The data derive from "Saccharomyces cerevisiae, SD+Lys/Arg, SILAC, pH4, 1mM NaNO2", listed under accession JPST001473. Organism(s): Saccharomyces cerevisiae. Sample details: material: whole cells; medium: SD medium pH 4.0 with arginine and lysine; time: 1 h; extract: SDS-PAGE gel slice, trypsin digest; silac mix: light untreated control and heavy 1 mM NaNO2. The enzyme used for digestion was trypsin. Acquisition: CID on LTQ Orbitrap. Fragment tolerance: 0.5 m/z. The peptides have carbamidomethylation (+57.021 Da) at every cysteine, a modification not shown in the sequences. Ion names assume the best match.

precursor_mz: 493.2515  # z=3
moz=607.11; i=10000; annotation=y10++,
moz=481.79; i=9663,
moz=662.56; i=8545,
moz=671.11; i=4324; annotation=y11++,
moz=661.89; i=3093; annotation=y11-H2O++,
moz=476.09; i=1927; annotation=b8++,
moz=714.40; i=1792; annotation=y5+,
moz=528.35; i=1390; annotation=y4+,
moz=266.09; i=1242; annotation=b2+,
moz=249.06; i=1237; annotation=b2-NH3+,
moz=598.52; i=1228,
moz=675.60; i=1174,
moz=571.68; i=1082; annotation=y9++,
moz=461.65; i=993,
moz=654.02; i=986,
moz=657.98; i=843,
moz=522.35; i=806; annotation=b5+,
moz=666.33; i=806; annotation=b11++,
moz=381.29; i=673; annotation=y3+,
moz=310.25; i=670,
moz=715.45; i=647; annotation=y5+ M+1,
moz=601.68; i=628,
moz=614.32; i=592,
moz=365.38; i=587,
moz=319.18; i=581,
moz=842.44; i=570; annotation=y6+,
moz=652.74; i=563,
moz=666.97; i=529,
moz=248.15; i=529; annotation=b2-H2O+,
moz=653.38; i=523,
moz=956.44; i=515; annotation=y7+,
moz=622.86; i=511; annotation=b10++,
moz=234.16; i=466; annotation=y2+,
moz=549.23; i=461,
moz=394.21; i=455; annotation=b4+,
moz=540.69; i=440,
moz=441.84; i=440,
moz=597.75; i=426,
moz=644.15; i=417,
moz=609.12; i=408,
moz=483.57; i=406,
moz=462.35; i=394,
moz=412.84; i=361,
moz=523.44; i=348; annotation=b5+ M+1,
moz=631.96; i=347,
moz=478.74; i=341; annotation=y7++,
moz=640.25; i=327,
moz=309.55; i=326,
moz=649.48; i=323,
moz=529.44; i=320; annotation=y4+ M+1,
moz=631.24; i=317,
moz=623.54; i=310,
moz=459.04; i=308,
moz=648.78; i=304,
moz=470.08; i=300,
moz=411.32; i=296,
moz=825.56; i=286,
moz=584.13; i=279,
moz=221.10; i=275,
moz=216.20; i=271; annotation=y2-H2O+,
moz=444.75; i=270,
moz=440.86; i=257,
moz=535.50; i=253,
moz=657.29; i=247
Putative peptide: HQAGKNQWFFSK
Match confidence: secure
Elemental formula: C69H96N20O17 | Calculated monoisotopic mass: 1476.7262 Da | Error: +4.4 ppm | Backbone bonds with an ion: 11 of 11 | Observed mass: 1476.733 Da | Residues the ladder does not order: none